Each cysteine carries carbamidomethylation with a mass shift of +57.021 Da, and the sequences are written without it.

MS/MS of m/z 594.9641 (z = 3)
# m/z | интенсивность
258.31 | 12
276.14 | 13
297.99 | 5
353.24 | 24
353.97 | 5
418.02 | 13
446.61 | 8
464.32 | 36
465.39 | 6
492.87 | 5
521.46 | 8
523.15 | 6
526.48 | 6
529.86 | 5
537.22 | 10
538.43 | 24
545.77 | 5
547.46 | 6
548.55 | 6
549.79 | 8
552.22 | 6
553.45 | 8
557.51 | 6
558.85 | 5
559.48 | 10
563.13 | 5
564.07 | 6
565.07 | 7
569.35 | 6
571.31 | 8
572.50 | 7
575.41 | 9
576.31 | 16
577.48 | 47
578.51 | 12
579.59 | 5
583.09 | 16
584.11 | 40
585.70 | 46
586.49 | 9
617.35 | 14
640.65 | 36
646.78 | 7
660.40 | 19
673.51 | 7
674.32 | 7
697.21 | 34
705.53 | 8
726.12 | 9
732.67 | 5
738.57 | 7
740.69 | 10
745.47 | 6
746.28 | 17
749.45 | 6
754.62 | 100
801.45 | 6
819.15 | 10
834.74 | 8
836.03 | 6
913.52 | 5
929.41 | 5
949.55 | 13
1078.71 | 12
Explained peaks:
276.14,y2
617.35,y5
949.55,y8
1078.71,y9
660.40,y11++
464.32,b4
577.48,b5
705.53,b6
353.24,b6++
834.74,b7
418.02,b7++
526.48,b9++
584.11,b10++
640.65,b11++
697.21,b12++
754.62,b13++
819.15,b14++
258.31,y2-H2O
559.48,b5-H2O
465.39,b4 M+1
578.51,b5 M+1
Plausible peptides: {"RLGHIQEGCDILDEK": "99%"}
PTMs: only the fixed ones | Backbone bonds with an ion: 10 of 14 | Source protein: IML2-like protein YKR018C (YKR018C, P36114) | Protein positions: 628-642 | Organism: Saccharomyces cerevisiae | Neutral mass: 1781.870 Da | Order not shown by the fragments: R1-H4, G8-C9

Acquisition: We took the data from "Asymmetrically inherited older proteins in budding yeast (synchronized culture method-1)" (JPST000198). Origin (species): Saccharomyces cerevisiae. Experimental condition: material: daughter cells; treatment: alpha-factor synchronization; time: one cell cycle after G1 release; fraction: fraction 6. Enzyme used for proteolysis: trypsin. The instrument used was LTQ Orbitrap. Expect fragment mass errors of up to 0.5 m/z.